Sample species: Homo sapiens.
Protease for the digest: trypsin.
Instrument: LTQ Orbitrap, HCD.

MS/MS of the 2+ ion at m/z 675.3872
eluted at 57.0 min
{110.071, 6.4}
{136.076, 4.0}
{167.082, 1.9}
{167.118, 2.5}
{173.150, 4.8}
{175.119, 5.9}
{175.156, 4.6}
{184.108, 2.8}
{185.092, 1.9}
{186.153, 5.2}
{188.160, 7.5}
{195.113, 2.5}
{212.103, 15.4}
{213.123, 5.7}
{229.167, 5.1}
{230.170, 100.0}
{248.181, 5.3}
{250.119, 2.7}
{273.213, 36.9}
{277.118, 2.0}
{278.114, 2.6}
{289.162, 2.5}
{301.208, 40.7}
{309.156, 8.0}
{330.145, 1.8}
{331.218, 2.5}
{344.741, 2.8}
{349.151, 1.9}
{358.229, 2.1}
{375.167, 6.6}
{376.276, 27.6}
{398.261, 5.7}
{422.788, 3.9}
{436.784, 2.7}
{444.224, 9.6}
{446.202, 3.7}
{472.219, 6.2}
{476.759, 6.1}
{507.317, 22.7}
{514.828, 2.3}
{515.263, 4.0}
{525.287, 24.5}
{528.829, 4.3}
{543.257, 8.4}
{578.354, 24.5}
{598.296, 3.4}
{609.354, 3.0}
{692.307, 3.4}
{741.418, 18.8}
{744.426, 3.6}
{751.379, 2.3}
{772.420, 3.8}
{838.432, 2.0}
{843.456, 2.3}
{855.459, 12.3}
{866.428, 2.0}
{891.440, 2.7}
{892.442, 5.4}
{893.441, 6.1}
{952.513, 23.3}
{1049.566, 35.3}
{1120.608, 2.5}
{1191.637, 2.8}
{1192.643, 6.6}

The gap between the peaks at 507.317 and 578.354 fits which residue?
The observed gap, 71.037, agrees with the residue mass of alanine (A), 71.037.

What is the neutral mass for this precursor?
1348.760 Da, where the mass equals 2 times (m/z − 1.00728).

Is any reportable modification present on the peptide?
Affirmative: a TMT 6/10/11-plex tag on the N-terminus and a TMT 6/10/11-plex tag on K8.

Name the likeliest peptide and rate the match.
(tmt)-APPNYAMK(tmt)
Confidence: 0.99
Could also be: none close

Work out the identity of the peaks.
y1+ 376.276
y2+ 507.317
y3+ 578.354
y4+ 741.418
y5+ 855.459
y6+ 952.513
y6++ 476.759
y7+ 1049.566
y7++ 525.287
b1+ 301.208
b2+ 398.261
b4+ 609.354
b5+ 772.420
b6+ 843.456
y5-NH3+ 838.432
a1+ 273.213
a5+ 744.426
internal PP-CO 167.118
internal PN-CO 184.108
internal PP 195.113
internal PN 212.103
internal NY-CO 250.119
internal NY 278.114
internal PPN 309.156
internal NYA 349.151
internal PNY 375.167
internal PNYA 446.202
internal PPNY 472.219
internal PPNYA 543.257
imm(Y) 136.076
intact tag 230.170